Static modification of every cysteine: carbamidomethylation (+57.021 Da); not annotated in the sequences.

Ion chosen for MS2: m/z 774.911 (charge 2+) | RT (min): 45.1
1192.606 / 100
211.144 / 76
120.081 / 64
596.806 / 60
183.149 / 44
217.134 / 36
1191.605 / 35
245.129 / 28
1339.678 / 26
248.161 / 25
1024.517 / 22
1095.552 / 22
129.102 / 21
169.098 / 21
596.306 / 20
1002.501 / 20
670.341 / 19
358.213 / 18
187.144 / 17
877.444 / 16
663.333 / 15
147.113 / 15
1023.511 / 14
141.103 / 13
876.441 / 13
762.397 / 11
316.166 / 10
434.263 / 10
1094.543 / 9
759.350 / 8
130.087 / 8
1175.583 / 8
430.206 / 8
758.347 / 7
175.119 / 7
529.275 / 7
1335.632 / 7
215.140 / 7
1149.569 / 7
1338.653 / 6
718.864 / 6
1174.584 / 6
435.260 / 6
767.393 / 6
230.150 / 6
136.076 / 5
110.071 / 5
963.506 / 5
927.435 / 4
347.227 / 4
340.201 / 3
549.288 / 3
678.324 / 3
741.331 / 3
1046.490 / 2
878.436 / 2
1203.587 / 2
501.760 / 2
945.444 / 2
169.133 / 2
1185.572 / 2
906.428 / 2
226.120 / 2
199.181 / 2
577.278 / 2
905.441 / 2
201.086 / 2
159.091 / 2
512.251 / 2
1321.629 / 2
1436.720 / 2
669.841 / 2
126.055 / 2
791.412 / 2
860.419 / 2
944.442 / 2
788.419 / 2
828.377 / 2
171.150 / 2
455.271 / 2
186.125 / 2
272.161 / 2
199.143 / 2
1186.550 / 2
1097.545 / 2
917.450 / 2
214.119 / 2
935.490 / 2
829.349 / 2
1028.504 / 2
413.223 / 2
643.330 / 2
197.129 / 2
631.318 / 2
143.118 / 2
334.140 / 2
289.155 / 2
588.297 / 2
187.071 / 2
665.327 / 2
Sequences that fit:
1. LPFPAFNVNDSVTK 99%
Mods: none
Calculated mass: 1547.7984 Da
Cleavages seen: 12 of 13
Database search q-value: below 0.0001
Precursor neutral mass: 1547.807 Da
Stretches of unproven order: L1-P2
Identified fragments:
147.113  y1
248.161  y2
347.227  y3
434.263  y4
549.288  y5
663.333  y6
762.397  y7
876.441  y8
1023.511  y9
512.251  y9(2+)
1094.543  y10
1191.605  y11
596.306  y11(2+)
1338.653  y12
669.841  y12(2+)
211.144  b2
358.213  b3
455.271  b4
129.102  y1-H2O
130.087  y1-NH3
230.150  y2-H2O
430.206  y8-NH3(2+)
1174.584  y11-NH3
1321.629  y12-NH3
340.201  b3-H2O
1097.545  b10-H2O
1185.572  b11-NH3
183.149  a2
141.103  PA-CO internal
169.098  PA internal
186.125  NV-CO internal
214.119  NV internal
217.134  PF-CO internal
245.129  PF internal
316.166  FPA internal
529.275  PAFNV internal
120.081  imm F
1175.583  y11-NH3 iso1

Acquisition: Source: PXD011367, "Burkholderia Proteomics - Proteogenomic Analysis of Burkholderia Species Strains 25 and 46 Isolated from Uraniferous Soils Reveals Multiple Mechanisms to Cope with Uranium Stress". Source organism: Burkholderia sp. H5.7(2011). Sample conditions: strain: SRS-46; genome: SAMN08567954; material: cells; treatment: untreated (no uranium); dose: 0 µM uranium; time: 1 day; medium: 4 M medium with 0.04% yeast extract. Peptides were produced with trypsin as the protease. The instrument was Q Exactive.